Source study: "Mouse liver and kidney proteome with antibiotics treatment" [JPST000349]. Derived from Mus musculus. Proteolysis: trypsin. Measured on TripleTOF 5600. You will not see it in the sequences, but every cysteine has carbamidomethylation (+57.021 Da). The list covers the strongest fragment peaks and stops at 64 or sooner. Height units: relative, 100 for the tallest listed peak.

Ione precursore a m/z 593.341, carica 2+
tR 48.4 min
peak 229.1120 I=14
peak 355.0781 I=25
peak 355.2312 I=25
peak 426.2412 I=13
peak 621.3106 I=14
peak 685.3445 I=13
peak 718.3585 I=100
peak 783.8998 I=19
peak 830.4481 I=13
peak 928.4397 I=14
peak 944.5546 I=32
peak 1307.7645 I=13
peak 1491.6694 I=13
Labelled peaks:
y6 621.3106
y7 +P 718.3585
b3 +LQL 355.2312
Proposed sequence: LQLIPGANGFR
ID confidence: highly likely, 90%
Other possibilities: none found
PTMs: none; Molecular formula: C54H88N16O14; Monoisotopic mass: 1184.6666 Da; Intensity explained: 46%; Protein: Kynureninase (Kynu, Q9CXF0); Location: 320-330